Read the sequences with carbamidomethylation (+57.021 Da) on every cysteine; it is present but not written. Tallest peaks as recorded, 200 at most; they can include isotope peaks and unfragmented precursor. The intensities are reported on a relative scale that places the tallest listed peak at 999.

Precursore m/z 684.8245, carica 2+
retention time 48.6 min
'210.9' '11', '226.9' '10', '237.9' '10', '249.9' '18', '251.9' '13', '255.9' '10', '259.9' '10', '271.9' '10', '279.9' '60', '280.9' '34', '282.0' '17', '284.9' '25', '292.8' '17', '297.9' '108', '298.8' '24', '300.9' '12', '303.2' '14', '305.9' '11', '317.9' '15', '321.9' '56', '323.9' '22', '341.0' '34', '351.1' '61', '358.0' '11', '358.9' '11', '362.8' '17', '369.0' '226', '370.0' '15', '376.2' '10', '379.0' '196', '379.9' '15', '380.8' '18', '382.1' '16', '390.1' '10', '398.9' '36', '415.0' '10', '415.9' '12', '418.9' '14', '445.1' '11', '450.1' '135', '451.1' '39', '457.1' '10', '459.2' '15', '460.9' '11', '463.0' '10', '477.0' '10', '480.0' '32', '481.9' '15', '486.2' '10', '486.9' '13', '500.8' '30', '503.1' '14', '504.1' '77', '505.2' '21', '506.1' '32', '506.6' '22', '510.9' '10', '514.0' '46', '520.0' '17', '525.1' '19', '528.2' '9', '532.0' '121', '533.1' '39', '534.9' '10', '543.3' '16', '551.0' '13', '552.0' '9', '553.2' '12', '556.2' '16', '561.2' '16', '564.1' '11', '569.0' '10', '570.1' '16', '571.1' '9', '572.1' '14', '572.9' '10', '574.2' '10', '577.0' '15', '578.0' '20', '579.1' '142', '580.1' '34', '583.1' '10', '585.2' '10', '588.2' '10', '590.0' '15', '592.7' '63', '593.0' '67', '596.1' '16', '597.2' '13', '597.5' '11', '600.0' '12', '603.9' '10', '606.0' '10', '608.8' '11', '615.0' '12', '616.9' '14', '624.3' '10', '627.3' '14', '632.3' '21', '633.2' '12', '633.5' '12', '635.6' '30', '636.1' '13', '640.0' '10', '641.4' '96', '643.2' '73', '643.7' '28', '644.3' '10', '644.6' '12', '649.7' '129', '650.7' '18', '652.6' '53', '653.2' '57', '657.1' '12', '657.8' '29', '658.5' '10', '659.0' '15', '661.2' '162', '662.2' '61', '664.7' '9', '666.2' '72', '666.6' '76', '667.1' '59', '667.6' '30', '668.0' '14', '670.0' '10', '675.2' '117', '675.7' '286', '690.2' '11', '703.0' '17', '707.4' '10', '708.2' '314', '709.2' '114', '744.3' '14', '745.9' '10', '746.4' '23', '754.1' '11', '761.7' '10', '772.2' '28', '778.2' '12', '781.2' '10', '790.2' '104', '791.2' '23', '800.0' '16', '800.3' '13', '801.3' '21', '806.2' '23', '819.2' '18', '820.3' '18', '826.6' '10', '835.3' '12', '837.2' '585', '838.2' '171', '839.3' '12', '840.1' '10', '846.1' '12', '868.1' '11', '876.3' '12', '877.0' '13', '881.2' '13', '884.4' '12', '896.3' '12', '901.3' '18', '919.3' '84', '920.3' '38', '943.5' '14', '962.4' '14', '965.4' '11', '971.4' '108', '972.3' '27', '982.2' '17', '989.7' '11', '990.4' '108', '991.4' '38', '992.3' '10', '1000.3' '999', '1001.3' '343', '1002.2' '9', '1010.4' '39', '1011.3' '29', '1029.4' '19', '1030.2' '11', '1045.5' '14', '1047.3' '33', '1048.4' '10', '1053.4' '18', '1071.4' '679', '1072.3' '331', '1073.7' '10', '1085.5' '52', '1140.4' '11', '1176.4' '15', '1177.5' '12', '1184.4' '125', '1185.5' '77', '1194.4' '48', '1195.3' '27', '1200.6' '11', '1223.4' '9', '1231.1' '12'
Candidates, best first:
1. SPIAYEEEAGFR (prob. 99%)
Modifications: none
Molecular formula: C61H89N15O21
Theoretical neutral mass: 1367.6357 Da
Error: -0.9 ppm
Bond coverage: 11 of 11
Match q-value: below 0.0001
Order not shown by the fragments: none
Peaks accounted for: y2 = 321.9, y3 = 379.0, y4 = 450.1, y5 = 579.1, y6 = 708.2, y7 = 837.2, y8 = 1000.3, y9 = 1071.4, y10 = 1184.4, y10^2 = 592.7, y11^2 = 641.4, b3 = 297.9, b4 = 369.0, b5 = 532.0, b6 = 661.2, b7 = 790.2, b8 = 919.3, b9 = 990.4, b10 = 1047.3, b11 = 1194.4, b4-H2O = 351.1, b5-H2O = 514.0, b6-H2O = 643.2, b7-H2O = 772.2, a4 = 341.0, a5 = 504.1, p-H2O^2 = 675.7, b4 13C = 370.0, y3 13C = 379.9, y4 13C = 451.1, b5 13C = 533.1, y5 13C = 580.1, b6 13C = 662.2, y6 13C = 709.2, b7 13C = 791.2, y7 13C = 838.2, b8 13C = 920.3, b9 13C = 991.4, y8 13C = 1001.3, b10 13C = 1048.4, y9 13C = 1072.3, y10 13C = 1185.5, b11 13C = 1195.3

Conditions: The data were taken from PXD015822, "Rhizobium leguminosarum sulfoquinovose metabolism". The sample analysed here came from Rhizobium cf. leguminosarum. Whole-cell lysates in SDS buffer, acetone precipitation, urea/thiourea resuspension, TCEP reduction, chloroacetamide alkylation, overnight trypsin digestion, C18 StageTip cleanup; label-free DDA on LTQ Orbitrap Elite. Experimental condition: material: whole cell lysate; treatment: sulfoquinovose. Protease used: trypsin. Note that the data were acquired on LTQ Orbitrap Elite with CID fragmentation. Fragment masses are of low resolution, good to about 0.5 m/z.